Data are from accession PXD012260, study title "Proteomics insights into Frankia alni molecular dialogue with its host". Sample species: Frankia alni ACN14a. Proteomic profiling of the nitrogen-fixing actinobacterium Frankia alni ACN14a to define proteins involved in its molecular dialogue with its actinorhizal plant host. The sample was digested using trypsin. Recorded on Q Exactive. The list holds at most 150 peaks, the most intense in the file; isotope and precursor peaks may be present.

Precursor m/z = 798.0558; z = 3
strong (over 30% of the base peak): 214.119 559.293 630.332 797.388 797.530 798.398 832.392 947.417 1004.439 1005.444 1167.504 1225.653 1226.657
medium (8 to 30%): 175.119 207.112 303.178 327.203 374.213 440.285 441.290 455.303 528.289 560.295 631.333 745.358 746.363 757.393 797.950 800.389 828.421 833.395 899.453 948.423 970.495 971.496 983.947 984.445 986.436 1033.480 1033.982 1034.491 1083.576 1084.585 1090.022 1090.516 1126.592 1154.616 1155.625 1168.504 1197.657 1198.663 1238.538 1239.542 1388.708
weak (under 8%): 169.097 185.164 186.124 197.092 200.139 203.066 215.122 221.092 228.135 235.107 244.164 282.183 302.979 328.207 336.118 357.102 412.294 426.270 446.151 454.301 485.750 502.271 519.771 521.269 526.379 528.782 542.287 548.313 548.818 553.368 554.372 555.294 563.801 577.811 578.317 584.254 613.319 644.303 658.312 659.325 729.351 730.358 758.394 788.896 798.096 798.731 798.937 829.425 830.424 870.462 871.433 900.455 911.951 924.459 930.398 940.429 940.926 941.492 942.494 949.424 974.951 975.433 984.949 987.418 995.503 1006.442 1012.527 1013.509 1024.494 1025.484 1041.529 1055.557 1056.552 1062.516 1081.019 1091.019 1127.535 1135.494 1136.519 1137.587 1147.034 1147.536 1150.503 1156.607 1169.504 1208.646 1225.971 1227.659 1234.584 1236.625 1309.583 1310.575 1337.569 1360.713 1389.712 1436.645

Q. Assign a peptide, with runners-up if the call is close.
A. VNIVSGRDELAAYGDSDAGQAQR (confidence 99%)

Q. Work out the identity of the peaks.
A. 1004.439 is y10+, 214.119 is b2+, 1225.653 is b12+, 630.332 is y6+, 832.392 is y8+, 1167.504 is y11+, 559.293 is y5+, 1226.657 is b12+ isotope, 1005.444 is y10+ isotope, 947.417 is y9+, 1033.982 is y20++ isotope, 1033.480 is y20++, 1154.616 is b11+, 327.203 is b3+, 745.358 is y7+, 175.119 is y1+, 983.947 is y19++, 970.495 is b9+, 984.445 is y19++ isotope, 1090.516 is y21++ isotope, 1168.504 is y11+ isotope, 1090.022 is y21++, 833.395 is y8+ isotope, 1083.576 is b10+, 374.213 is y3+, 631.333 is y6+ isotope, 1238.538 is y12+, 1155.625 is b11+ isotope, 1197.657 is a12+, 948.423 is y9+ isotope, 1034.491 is y20++ 2nd isotope, 1388.708 is b13+, 303.178 is y2+, 1239.542 is y12+ isotope, 1198.663 is a12+ isotope, 560.295 is y5+ isotope, 986.436 is y10-H2O+, 971.496 is b9+ isotope, 746.363 is y7+ isotope, 207.112 is internal AY-CO, 1084.585 is b10+ isotope, 577.811 is b11++, 197.092 is b2-NH3+, 336.118 is internal YGD, 542.287 is b10++, 200.139 is internal NI-CO, 987.418 is y10-NH3+, 940.429 is y18++, 984.949 is y19++ 2nd isotope, 1227.659 is b12+ 2nd isotope, 502.271 is y4+, 485.750 is b9++, 940.926 is y18++ isotope, 1309.583 is y13+, 1147.034 is y22++, 1091.019 is y21++ 2nd isotope, 942.494 is a9+, 1006.442 is y10+ 2nd isotope, 235.107 is internal AY, 328.207 is b3+ isotope, 584.254 is y11++, 215.122 is b2+ isotope, 221.092 is internal YG, 426.270 is b4+, 1147.536 is y22++ isotope, 1389.712 is b13+ isotope, 930.398 is y9-NH3+, 1137.587 is b11-NH3+, 1081.019 is y21-H2O++, 1360.713 is a13+, 1169.504 is y11+ 2nd isotope, 228.135 is internal NI, 975.433 is y19-NH3++, 949.424 is y9+ 2nd isotope, 203.066 is internal DS, 974.951 is y19-H2O++, 186.124 is a2+, 1310.575 is y13+ isotope, 578.317 is b11++ isotope

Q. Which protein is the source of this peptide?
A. Alkanesulfonate monooxygenase (ssuD, Q0RHF4), residues 106 to 128.

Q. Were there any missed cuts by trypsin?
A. 1, after R7.

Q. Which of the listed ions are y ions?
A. y1, y2, y3, y4, y5, y6, y7, y8, y9, y10, y11, y12, y13, y18, y19, y20, y21 and y22.